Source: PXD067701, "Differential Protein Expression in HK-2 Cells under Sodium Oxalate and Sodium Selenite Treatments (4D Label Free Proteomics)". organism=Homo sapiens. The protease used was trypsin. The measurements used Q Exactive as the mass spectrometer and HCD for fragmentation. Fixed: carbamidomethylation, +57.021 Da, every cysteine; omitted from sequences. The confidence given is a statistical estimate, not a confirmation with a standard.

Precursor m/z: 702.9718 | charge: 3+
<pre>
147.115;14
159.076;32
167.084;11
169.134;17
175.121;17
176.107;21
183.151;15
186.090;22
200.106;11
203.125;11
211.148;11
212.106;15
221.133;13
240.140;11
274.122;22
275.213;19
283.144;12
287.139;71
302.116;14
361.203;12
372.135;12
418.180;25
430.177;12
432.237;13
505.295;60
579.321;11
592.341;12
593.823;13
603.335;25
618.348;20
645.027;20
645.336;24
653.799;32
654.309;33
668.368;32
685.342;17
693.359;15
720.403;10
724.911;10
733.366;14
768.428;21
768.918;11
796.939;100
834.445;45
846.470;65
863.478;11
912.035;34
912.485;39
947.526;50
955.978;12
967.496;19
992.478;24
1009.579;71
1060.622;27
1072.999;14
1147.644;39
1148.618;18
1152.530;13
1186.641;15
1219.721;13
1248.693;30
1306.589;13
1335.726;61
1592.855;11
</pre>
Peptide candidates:
- DWQCPNPGCGNQNFAWR	90%
Theoretical neutral mass: 2105.8585 Da; Bond coverage: 8 of 16; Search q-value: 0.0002; Protein: RNA-binding protein EWS (EWSR1, Q01844); Residues: 521-537; Species: Homo sapiens; Cleavage: one end was not made by the enzyme; Order not fixed by the main ion series: D1-W2, C4-N6, P7-C9, G10-Q12, N13-F14
Annotated peaks:
<pre>
147.115;14 unknown
159.076;32 unknown
167.084;11 unknown
169.134;17 unknown
175.121;17 y1
176.107;21 unknown
183.151;15 unknown
186.090;22 unknown
200.106;11 unknown
203.125;11 unknown
211.148;11 unknown
212.106;15 unknown
221.133;13 unknown
240.140;11 unknown
274.122;22 a2
275.213;19 unknown
283.144;12 unknown
287.139;71 unknown
302.116;14 b2
361.203;12 y2
372.135;12 unknown
418.180;25 unknown
430.177;12 b3
432.237;13 y3
505.295;60 unknown
579.321;11 unknown
592.341;12 unknown
593.823;13 unknown
603.335;25 unknown
618.348;20 unknown
645.027;20 unknown
645.336;24 unknown
653.799;32 y11²⁺
654.309;33 unknown
668.368;32 unknown
685.342;17 unknown
693.359;15 y5
720.403;10 unknown
724.911;10 unknown
733.366;14 unknown
768.428;21 unknown
768.918;11 unknown
796.939;100 unknown
834.445;45 unknown
846.470;65 unknown
863.478;11 unknown
912.035;34 unknown
912.485;39 unknown
947.526;50 unknown
955.978;12 unknown
967.496;19 unknown
992.478;24 y8
1009.579;71 unknown
1060.622;27 unknown
1072.999;14 unknown
1147.644;39 unknown
1148.618;18 unknown
1152.530;13 unknown
1186.641;15 unknown
1219.721;13 unknown
1248.693;30 unknown
1306.589;13 y11
1335.726;61 unknown
1592.855;11 unknown
</pre>